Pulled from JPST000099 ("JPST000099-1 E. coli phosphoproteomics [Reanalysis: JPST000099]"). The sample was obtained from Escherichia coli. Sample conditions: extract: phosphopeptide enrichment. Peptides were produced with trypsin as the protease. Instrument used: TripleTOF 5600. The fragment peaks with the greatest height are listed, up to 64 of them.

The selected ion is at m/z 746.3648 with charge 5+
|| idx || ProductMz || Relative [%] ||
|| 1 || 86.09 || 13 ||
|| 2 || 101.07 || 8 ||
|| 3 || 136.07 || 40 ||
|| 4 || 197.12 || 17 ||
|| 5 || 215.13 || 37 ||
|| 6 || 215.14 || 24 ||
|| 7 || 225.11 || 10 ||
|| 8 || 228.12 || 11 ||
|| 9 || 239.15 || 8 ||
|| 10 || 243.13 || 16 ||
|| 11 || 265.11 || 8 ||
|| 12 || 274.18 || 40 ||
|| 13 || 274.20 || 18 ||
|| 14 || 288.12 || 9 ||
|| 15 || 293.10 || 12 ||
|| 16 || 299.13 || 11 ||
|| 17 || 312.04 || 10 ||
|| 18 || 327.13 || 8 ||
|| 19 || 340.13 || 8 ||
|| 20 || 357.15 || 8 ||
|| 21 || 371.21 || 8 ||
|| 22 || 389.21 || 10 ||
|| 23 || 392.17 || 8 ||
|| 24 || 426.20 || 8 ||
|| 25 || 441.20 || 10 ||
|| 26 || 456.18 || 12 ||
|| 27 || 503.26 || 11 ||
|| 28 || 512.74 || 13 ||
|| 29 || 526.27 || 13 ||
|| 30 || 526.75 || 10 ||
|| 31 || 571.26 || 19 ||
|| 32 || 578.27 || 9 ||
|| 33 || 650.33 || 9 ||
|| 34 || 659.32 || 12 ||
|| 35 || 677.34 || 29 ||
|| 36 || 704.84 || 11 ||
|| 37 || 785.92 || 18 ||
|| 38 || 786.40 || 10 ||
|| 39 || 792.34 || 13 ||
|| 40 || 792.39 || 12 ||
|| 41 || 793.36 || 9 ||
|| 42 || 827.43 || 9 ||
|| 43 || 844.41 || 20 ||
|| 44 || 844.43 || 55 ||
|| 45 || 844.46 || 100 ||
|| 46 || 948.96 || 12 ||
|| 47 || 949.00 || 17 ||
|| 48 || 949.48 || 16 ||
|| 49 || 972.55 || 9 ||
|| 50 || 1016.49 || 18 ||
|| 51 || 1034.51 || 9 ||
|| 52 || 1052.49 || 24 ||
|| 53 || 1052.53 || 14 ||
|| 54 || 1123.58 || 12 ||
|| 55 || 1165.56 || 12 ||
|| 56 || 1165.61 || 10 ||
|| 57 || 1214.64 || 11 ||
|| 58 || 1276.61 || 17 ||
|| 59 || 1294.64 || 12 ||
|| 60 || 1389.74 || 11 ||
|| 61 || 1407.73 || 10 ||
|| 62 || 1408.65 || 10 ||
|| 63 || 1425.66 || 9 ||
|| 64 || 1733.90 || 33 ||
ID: EIPDEVHVDPYLC(cam)TYYYEINNQKPPFNDVR, tentative
Precursor neutral mass: 3726.788 Da
Peaks accounted for: 844.43 = y7, 215.14 = a2, 1276.61 = b11-H2O, 243.13 = b2, 948.96 = y15++, 503.26 = y4, 1214.64 = y10, 650.33 = y5, 371.21 = y3-H2O